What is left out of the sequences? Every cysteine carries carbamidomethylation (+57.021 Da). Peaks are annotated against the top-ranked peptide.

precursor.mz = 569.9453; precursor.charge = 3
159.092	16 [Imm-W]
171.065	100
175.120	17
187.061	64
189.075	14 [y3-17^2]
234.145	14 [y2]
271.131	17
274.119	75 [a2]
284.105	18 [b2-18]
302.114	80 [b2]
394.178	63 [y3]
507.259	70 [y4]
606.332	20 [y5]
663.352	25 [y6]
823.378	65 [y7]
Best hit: DWIQSALACGVLCSK - 0.99
Chemical formula: C73H118N20O23S2
Calculated mass: 1706.8120 Da
Explained intensity: 70%
Backbone bonds with an ion: 7 of 14
Source protein: P-type sodium-transporting ATPase4 (THAPSDRAFT_34487, B8C1L0)
Residues the ladder does not order: D1-W2, I3-A8, S14-K15

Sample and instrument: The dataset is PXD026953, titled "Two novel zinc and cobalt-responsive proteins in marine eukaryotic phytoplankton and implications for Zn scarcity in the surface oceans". Experimental condition: organism: Thalassiosira pseudonana; strain: CCMP1335; material: whole cells; treatment: cobalt added (no zinc); time: log phase; medium: EDTA-buffered trace metal seawater medium. Protease used: trypsin. The mass spectrometer was Q Exactive.